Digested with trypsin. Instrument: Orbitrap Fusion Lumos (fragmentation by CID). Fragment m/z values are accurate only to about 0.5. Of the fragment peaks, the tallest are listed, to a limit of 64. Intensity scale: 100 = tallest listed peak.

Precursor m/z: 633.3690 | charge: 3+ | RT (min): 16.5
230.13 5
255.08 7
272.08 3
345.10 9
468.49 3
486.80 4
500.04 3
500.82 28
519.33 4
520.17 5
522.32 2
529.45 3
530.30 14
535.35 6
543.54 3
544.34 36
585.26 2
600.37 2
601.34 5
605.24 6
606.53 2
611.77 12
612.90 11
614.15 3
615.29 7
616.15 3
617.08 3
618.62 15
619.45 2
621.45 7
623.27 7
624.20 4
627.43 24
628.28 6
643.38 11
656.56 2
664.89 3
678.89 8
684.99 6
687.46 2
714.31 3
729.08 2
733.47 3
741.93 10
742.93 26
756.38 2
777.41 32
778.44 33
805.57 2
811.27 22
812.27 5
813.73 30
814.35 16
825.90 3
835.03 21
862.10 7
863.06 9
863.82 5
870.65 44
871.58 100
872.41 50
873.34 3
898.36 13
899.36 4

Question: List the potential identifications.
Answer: [TMT6plex]-DANIK[TMT6plex]SPTAQAAPR [secure]

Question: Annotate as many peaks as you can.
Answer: 272.08: y2, 345.10: b1, 500.82: b5²⁺, 530.30: b3, 544.34: b6²⁺, 627.43: precursor-H2O³⁺, 643.38: b4 or b8²⁺, 678.89: b9²⁺, 684.99: y11²⁺, 714.31: y7, 741.93: y12²⁺, 742.93: b10²⁺, 777.41: y13²⁺, 778.44: b11²⁺, 811.27: y8, 812.27: y8 M+1, 813.73: b12²⁺, 898.36: y9, 899.36: y9 M+1

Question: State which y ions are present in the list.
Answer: y2, y7, y8, y9, y11, y12 and y13.

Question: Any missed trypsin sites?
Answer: 1, namely after K5.

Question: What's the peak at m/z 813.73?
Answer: m/z 813.73, ion b12²⁺, the first 12 residues (DANIKSPTAQAA), charge 2+.